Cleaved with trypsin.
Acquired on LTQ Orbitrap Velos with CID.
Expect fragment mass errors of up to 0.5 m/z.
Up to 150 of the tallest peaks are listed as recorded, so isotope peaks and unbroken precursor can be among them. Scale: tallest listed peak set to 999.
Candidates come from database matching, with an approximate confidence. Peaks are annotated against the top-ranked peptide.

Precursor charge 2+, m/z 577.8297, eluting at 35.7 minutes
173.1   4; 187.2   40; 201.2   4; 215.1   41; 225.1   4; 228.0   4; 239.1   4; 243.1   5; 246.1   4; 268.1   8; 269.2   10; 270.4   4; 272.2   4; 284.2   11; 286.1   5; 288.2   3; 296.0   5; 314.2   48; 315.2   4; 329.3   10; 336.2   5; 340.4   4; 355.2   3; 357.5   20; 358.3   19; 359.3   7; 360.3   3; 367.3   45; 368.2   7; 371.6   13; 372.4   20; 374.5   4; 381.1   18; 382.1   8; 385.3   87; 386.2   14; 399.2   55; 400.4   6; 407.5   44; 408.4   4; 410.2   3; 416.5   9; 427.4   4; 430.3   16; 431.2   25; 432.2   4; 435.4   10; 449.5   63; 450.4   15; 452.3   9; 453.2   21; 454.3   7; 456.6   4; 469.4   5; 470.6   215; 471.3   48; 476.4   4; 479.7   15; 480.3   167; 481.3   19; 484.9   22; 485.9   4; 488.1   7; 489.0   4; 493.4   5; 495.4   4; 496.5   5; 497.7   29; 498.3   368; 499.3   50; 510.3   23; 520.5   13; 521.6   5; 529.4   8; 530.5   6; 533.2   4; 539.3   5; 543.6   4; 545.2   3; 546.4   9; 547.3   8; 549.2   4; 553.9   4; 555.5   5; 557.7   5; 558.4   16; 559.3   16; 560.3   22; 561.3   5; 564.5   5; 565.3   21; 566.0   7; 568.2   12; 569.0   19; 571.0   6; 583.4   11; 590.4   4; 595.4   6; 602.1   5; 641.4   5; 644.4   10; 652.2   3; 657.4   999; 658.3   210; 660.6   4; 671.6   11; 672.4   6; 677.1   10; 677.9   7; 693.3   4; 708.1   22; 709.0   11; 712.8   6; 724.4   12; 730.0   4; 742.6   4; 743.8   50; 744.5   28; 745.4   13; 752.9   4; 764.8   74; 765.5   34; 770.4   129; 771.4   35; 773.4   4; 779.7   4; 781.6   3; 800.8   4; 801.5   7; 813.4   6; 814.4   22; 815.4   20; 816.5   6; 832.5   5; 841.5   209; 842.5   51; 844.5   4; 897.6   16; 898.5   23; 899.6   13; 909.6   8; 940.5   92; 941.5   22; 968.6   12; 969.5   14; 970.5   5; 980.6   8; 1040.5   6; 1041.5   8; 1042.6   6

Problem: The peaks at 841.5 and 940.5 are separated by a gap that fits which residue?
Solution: The gap comes to 99.0. The residue that fits is valine (V), residue mass 99.1.

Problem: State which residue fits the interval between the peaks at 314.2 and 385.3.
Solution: Observed difference: 71.1. Matching residue: alanine (A). Residue mass: 71.0.

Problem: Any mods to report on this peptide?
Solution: No.

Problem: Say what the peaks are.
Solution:
y4: 431.2
y5: 560.3
y6: 657.4
y7: 770.4
y8: 841.5
y9: 940.5
y9++: 470.6
b2: 215.1
b3: 314.2
b4: 385.3
b5: 498.3
b4-H2O: 367.3
b5-H2O: 480.3
a2: 187.2
b4-H2O M+1: 368.2
b4 M+1: 386.2
y4 M+1: 432.2
b5-H2O M+1: 481.3
b5 M+1: 499.3
y5 M+1: 561.3
y6 M+1: 658.3
y7 M+1: 771.4
y8 M+1: 842.5
y9 M+1: 941.5

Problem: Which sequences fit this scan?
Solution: TLVALPEGQAR
Assignment confidence: 99%

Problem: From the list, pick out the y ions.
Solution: y4, y5, y6, y7, y8 and y9.